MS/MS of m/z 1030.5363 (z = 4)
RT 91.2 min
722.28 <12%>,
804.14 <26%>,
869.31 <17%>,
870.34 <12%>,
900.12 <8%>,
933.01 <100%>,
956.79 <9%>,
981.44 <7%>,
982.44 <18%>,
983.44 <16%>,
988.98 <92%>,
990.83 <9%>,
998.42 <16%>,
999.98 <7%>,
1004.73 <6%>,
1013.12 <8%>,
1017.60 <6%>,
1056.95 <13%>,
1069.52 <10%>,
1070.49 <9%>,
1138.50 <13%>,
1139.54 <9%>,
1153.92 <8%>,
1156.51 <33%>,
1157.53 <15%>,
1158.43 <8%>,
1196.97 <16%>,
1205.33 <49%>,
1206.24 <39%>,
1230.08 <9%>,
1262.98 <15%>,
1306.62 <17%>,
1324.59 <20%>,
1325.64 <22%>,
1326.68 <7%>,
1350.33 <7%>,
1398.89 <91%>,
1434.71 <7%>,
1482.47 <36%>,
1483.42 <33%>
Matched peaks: 1056.95 (y16++); 1205.33 (y19++); 1482.47 (y25++); 1017.60 (y26+++); 722.28 (b4); 869.31 (b5); 982.44 (b6); 1069.52 (b7); 1156.51 (b8); 1324.59 (b10); 1004.73 (b17++); 1138.50 (b8-H2O); 1306.62 (b10-H2O or y21++); 1139.54 (b8-H2O isotope); 1157.53 (b8 isotope)
Candidate peptides: {"(+229.16)-SNQYFLSSPAPSSDPSIAEIFQHLIAYHQEVGK(+229.16)": "90%"}
Elemental formula: C182[13C]8H286N44[15N]2O56; Calculated monoisotopic mass: 4118.1155 Da; Matched intensity: 32%; Bond coverage: 8 of 32; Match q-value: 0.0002; Precursor neutral mass: 4118.116 Da; Order not fixed by the main ion series: S1-Y4, P9-A10, P11-D14, P15-I17, A18-K33

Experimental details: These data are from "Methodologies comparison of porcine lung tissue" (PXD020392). Sample species: Sus scrofa domesticus. Conditions of this sample: material: lung tissue; tmt mix: control and hydrogen sulfide inhalation lung samples; fraction: fraction 4. Protein cleavage by trypsin. Precursors were fragmented using CID; instrument: Orbitrap Fusion Lumos. Low-resolution MS/MS; allow 0.5 m/z on fragment masses.